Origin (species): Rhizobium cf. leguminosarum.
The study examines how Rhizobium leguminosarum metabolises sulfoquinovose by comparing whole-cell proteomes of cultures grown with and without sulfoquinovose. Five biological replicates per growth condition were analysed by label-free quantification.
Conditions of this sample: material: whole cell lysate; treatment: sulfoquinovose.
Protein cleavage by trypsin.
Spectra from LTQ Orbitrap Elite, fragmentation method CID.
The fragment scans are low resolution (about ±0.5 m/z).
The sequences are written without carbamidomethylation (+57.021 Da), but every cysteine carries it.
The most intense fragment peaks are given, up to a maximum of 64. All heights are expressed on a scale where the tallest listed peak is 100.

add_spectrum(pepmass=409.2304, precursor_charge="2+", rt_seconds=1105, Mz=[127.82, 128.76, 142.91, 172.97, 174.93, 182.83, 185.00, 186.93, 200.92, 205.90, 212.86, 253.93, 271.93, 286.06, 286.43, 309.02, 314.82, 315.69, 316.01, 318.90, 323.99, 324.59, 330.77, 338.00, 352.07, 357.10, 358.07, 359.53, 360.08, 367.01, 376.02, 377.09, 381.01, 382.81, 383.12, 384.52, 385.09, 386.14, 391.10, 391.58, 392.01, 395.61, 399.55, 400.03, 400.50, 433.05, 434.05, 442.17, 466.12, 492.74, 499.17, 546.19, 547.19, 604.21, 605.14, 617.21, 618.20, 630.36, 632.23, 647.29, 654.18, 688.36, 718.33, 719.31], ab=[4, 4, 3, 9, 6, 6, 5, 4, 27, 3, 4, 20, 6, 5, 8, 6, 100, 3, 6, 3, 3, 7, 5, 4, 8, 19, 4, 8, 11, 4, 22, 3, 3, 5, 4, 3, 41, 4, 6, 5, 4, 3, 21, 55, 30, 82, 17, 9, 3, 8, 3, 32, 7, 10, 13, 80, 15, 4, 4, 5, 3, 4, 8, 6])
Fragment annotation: 174.93 -> y1, 376.02 -> y4, 433.05 -> y5, 546.19 -> y6, 617.21 -> y7, 718.33 -> y8, 360.08 -> y8(2+), 200.92 -> b2, 385.09 -> b4, 442.17 -> b5, 499.17 -> b6, 253.93 -> b3-H2O, 367.01 -> b4-H2O, 172.97 -> a2, 357.10 -> a4, 400.03 -> p-H2O(2+), 377.09 -> y4 iso1, 386.14 -> b4 iso1, 434.05 -> y5 iso1, 547.19 -> y6 iso1, 618.20 -> y7 iso1
Assignment: VTAIGGGSR [0.99]
Mass error: +1.1 ppm | Intensity explained: 57% | Bonds covered: 7 of 8